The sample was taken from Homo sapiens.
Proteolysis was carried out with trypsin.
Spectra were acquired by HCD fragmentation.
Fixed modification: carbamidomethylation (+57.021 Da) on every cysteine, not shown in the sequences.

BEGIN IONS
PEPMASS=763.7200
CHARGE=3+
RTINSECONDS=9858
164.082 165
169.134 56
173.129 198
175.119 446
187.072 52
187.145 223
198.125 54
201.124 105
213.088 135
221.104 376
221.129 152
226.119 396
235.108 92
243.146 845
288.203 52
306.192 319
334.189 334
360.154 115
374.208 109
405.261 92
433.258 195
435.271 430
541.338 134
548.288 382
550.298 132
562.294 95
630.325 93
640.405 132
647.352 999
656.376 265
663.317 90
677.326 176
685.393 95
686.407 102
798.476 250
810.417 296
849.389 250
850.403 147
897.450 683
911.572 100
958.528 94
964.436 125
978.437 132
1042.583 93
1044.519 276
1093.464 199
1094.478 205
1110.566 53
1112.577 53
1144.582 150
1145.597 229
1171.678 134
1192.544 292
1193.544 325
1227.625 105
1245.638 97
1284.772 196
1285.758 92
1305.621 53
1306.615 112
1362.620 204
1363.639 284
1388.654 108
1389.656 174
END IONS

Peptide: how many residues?
It has 21 residues.

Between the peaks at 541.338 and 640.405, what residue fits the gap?
Taking the difference yields 99.067, in agreement with valine (V), residue mass 99.068.

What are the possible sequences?
KLIGEVSSGSGETFSYPDFLR
P(correct): 0.99
Lower-ranked matches: n/a

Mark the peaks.
169.13 b3-H2O++, 175.12 y1+, 288.20 y2+, 360.15 internal-PDF, 435.27 y3+, 541.34 b5+, 550.30 y4+, 630.33 y5-NH3+, 640.41 b6+, 647.35 y5+, 810.42 y6+, 897.45 y7+, 958.53 b10+, 1044.52 y8+, 1144.58 b12+, 1227.63 b13-H2O+, 1245.64 b13+

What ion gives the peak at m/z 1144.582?
m/z 1144.582 is labelled b12+, which refers to the first 12 residues (KLIGEVSSGSGE), charge 1+.